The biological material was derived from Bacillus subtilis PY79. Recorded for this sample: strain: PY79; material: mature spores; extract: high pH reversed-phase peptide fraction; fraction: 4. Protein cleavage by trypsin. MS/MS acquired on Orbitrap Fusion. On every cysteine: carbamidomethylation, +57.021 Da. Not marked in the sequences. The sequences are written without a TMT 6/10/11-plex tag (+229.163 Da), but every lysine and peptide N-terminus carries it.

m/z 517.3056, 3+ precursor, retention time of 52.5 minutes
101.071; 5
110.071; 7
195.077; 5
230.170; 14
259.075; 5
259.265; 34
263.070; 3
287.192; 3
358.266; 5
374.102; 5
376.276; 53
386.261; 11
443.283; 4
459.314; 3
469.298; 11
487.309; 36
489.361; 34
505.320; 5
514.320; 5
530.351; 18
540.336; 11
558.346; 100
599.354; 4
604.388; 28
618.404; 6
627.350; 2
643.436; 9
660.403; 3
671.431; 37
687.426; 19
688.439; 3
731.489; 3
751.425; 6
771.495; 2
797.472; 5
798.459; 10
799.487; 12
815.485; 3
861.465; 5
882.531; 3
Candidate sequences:
* GVTALQM(ox)DIK (confidence 0.99)
Chemical formula: C62[13C]8H122N14[15N]2O20S; Precursor mass error: -0.1 ppm; Bond coverage: 9 of 9; Protein match: Polyribonucleotide nucleotidyltransferase (pnp, P50849); Protein positions: 502-511; Order not fixed by the main ion series: none
Fragment matches:
m/z 558.346: b4
m/z 376.276: y1
m/z 671.431: b5
m/z 487.309: b3
m/z 489.361: y2
m/z 604.388: y3
m/z 687.426: y4-64
m/z 530.351: a4
m/z 230.170: intact tag
m/z 799.487: b6
m/z 540.336: b4-18
m/z 386.261: b2
m/z 469.298: b3-18
m/z 643.436: a5
m/z 751.425: y4
m/z 861.465: y5-18
m/z 101.071: imm Q
m/z 358.266: a2
m/z 287.192: b1
m/z 882.531: b7-64
m/z 459.314: a3
m/z 263.070: M(ox)D internal
m/z 815.485: y5-64
m/z 771.495: a6